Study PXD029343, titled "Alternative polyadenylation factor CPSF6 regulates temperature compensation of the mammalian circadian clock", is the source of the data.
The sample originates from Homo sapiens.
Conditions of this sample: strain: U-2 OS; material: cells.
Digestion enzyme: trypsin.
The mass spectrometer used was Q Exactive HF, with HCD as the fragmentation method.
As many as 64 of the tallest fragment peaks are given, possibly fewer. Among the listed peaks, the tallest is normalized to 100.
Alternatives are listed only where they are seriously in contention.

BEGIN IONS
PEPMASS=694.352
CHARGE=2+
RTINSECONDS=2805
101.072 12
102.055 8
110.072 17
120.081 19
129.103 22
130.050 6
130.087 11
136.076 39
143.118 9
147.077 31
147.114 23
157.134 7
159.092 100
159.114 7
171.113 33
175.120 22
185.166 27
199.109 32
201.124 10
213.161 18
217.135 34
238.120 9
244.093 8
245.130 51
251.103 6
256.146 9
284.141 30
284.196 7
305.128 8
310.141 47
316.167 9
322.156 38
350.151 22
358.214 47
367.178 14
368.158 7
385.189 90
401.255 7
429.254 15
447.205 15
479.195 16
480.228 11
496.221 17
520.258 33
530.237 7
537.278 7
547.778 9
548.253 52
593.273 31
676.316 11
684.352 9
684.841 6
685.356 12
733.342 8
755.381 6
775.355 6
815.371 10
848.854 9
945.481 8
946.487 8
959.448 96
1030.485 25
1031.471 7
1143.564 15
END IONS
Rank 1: PFLAPETTSPGDR, likely
Neutral mass: 1386.689 Da
What each peak is:
m/z 102.055: imm E
m/z 120.081: imm F
m/z 175.120: y1
m/z 217.135: a2
m/z 245.130: b2
m/z 358.214: b3
m/z 367.178: y7^2
m/z 401.255: a4
m/z 429.254: b4
m/z 480.228: y9^2
m/z 959.448: y9
m/z 1030.485: y10
m/z 1143.564: y11